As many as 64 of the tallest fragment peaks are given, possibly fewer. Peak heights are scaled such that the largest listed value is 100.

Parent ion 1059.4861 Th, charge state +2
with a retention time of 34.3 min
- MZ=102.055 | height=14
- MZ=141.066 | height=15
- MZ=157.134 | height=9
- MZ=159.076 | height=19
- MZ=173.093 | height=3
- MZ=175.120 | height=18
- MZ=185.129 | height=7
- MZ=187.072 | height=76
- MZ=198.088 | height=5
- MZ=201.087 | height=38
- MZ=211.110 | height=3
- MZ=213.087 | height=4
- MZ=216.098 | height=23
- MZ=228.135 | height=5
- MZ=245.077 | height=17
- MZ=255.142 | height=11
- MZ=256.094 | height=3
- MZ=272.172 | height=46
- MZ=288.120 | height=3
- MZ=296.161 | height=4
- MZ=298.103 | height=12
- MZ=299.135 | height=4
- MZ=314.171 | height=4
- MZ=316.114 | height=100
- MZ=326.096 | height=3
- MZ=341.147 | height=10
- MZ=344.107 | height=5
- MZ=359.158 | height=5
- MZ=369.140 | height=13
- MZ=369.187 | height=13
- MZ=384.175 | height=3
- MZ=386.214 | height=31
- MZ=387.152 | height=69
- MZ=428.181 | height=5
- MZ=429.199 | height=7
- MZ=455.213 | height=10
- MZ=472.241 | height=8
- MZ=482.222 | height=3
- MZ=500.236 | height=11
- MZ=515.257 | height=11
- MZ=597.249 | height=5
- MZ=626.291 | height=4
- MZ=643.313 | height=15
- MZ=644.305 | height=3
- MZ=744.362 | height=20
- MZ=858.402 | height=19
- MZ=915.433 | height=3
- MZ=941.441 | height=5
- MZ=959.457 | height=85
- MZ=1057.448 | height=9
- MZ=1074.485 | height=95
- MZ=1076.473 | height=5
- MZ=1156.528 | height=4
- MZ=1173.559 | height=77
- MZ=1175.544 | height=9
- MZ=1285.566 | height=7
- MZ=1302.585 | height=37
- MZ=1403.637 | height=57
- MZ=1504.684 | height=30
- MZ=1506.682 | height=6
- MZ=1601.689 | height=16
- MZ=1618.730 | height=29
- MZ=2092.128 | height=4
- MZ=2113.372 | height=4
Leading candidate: ADEALNTTEVDTNTQENPR, confident
Chemical formula: C84H136N26O38; Precursor error: +3.2 ppm; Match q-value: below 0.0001; Measured neutral mass: 2116.958 Da; Residues whose order the peaks leave open: A1-D2
Peak assignments:
- MZ=102.055 | height=14 | assignment=imm(E)
- MZ=141.066 | height=15 | assignment=none
- MZ=157.134 | height=9 | assignment=int. AL-CO
- MZ=159.076 | height=19 | assignment=a2
- MZ=173.093 | height=3 | assignment=int. EA-CO
- MZ=175.120 | height=18 | assignment=y1
- MZ=185.129 | height=7 | assignment=int. AL
- MZ=187.072 | height=76 | assignment=b2
- MZ=198.088 | height=5 | assignment=int. NT-H2O
- MZ=201.087 | height=38 | assignment=int. EA
- MZ=211.110 | height=3 | assignment=none
- MZ=213.087 | height=4 | assignment=none
- MZ=216.098 | height=23 | assignment=int. NT
- MZ=228.135 | height=5 | assignment=int. LN
- MZ=245.077 | height=17 | assignment=int. DE
- MZ=255.142 | height=11 | assignment=y2-NH3
- MZ=256.094 | height=3 | assignment=none
- MZ=272.172 | height=46 | assignment=y2
- MZ=288.120 | height=3 | assignment=a3
- MZ=296.161 | height=4 | assignment=int. EAL-H2O
- MZ=298.103 | height=12 | assignment=b3-H2O
- MZ=299.135 | height=4 | assignment=none
- MZ=314.171 | height=4 | assignment=int. EAL
- MZ=316.114 | height=100 | assignment=b3
- MZ=326.096 | height=3 | assignment=none
- MZ=341.147 | height=10 | assignment=int. ENP
- MZ=344.107 | height=5 | assignment=none
- MZ=359.158 | height=5 | assignment=a4
- MZ=369.140 | height=13 | assignment=b4-H2O
- MZ=369.187 | height=13 | assignment=y3-NH3
- MZ=384.175 | height=3 | assignment=none
- MZ=386.214 | height=31 | assignment=y3
- MZ=387.152 | height=69 | assignment=b4
- MZ=428.181 | height=5 | assignment=none
- MZ=429.199 | height=7 | assignment=int. DEAL
- MZ=455.213 | height=10 | assignment=none
- MZ=472.241 | height=8 | assignment=a5
- MZ=482.222 | height=3 | assignment=b5-H2O
- MZ=500.236 | height=11 | assignment=b5
- MZ=515.257 | height=11 | assignment=y4
- MZ=597.249 | height=5 | assignment=b6-NH3
- MZ=626.291 | height=4 | assignment=y5-NH3
- MZ=643.313 | height=15 | assignment=y5
- MZ=644.305 | height=3 | assignment=none
- MZ=744.362 | height=20 | assignment=y6
- MZ=858.402 | height=19 | assignment=y7
- MZ=915.433 | height=3 | assignment=none
- MZ=941.441 | height=5 | assignment=y8-H2O
- MZ=959.457 | height=85 | assignment=y8
- MZ=1057.448 | height=9 | assignment=y9-NH3
- MZ=1074.485 | height=95 | assignment=y9
- MZ=1076.473 | height=5 | assignment=none
- MZ=1156.528 | height=4 | assignment=y10-NH3
- MZ=1173.559 | height=77 | assignment=y10
- MZ=1175.544 | height=9 | assignment=none
- MZ=1285.566 | height=7 | assignment=y11-NH3
- MZ=1302.585 | height=37 | assignment=y11
- MZ=1403.637 | height=57 | assignment=y12
- MZ=1504.684 | height=30 | assignment=y13
- MZ=1506.682 | height=6 | assignment=none
- MZ=1601.689 | height=16 | assignment=y14-NH3
- MZ=1618.730 | height=29 | assignment=y14
- MZ=2092.128 | height=4 | assignment=none
- MZ=2113.372 | height=4 | assignment=none

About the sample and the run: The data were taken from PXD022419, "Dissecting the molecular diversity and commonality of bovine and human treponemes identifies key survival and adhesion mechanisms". The sample: material: cell pellet. Digestion protease: trypsin. Instrument of acquisition: Q Exactive.